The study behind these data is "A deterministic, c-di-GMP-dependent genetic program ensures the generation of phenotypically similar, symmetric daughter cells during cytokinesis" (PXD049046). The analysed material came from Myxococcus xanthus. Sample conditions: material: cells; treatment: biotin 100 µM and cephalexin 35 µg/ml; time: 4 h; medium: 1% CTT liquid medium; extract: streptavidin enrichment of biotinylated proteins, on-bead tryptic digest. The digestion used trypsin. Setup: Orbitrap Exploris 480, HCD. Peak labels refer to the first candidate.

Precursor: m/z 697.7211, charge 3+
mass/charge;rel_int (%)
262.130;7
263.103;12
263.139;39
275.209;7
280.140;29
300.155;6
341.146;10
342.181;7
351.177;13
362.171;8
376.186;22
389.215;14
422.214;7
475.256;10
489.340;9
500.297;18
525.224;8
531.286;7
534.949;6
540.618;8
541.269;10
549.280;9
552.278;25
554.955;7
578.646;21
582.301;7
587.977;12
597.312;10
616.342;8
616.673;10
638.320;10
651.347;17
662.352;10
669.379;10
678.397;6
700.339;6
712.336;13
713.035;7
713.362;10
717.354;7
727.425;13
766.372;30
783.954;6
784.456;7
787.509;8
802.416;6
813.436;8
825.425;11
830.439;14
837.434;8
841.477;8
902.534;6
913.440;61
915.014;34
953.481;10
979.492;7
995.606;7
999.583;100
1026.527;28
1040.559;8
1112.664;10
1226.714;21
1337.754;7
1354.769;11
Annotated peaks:
| m/z | ion |
|---|---|
| 275.209 | y2 |
| 489.340 | y4 |
| 787.509 | y7 |
| 902.534 | y8 |
| 999.583 | y9 |
| 500.297 | y9²⁺ |
| 1112.664 | y10 |
| 1226.714 | y11 |
| 1354.769 | y12 |
| 727.425 | y13²⁺ |
| 841.477 | y15²⁺ |
| 915.014 | y16²⁺ |
| 263.139 | b2 |
| 638.320 | b5 |
| 979.492 | b8 |
| 1337.754 | y12-NH3 |
| 669.379 | y12-NH3²⁺ |
| 342.181 | int VQN |
| 362.171 | int VFD |
| 376.186 | int FDI |
| 475.256 | int VFDI |
Assignment: YVFDIVQNLPDAQVTLKK
Probability: 99%
Alternative assignments: -
Chemical formula: C97H155N23O28; Error: +0.1 ppm; Explained intensity: 41%; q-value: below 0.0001; Precursor neutral mass: 2090.141 Da
Further peaks fit a co-eluting peptide: AAHAAGLTHHNIKPENVLFDVYGNAK, charge 4, m/z 697.61; its peaks: b3 280.140, b4 351.177, y4 389.215, b5 422.214, y5 552.278, y6 651.347, y7 766.372, y8 913.440, y9 1026.527